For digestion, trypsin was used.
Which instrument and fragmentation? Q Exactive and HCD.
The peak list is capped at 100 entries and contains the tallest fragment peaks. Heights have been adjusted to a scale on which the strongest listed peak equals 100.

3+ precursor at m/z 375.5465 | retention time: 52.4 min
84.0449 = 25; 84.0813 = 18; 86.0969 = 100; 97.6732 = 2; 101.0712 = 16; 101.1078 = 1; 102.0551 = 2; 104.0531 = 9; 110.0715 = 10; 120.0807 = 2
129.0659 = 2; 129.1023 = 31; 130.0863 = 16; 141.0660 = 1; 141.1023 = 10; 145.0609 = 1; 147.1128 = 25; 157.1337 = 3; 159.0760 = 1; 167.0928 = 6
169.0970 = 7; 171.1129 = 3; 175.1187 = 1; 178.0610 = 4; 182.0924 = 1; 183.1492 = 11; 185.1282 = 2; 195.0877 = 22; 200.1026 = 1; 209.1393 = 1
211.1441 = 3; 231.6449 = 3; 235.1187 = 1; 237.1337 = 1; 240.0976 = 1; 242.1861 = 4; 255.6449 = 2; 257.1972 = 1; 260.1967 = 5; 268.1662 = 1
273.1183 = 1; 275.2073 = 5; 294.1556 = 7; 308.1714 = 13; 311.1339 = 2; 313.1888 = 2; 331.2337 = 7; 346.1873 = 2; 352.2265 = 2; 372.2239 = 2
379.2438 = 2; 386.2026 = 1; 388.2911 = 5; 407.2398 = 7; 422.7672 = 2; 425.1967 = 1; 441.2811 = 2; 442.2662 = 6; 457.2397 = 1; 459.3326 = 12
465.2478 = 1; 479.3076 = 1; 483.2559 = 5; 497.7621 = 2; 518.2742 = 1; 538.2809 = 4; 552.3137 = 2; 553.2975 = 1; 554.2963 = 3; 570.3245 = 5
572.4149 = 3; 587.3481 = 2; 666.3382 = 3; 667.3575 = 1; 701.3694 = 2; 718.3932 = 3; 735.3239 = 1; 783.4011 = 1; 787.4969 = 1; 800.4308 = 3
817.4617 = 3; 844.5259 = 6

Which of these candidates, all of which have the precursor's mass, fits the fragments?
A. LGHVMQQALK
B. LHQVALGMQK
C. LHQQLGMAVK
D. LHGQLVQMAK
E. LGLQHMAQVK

A, peptide LGHVMQQALK. Matching b and y ions: 11 for A, 1 for B, 1 for C, 3 for D and 2 for E.

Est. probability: 99%
Marked peaks: y1 (147.11) | y2 (260.20) | y3 (331.23) | y5 (587.35) | y6 (718.39) | y7 (817.46) | b2 (171.11) | b3 (308.17) | b4 (407.24) | b5 (538.28) | b6 (666.34) | y1-H2O (129.10) | y1-NH3 (130.09) | y2-H2O (242.19) | y4-H2O (441.28) | y4-NH3 (442.27) | y5-NH3 (570.32) | y6-NH3 (701.37) | y7-NH3 (800.43) | y9-NH3++ (497.76) | a4 (379.24) | AL-CO internal (157.13) | GH-CO internal (167.09) | AL internal (185.13) | GH internal (195.09) | QA internal (200.10) | HV-CO internal (209.14) | HV internal (237.13) | GHV internal (294.16) | QAL internal (313.19) | GHVM internal (425.20) | Q-NH3 immonium (84.04) | K-NH3 immonium (84.08) | L/I immonium (86.10) | Q immonium (101.07) | K immonium (101.11) | M immonium (104.05) | H immonium (110.07)
Looks chimeric with: APIGSQIALKK (3+, m/z 375.90): b2 (169.10) | y2 (275.21) | y3 (388.29) | b6 (554.30) | y5 (572.41) | y8 (844.53)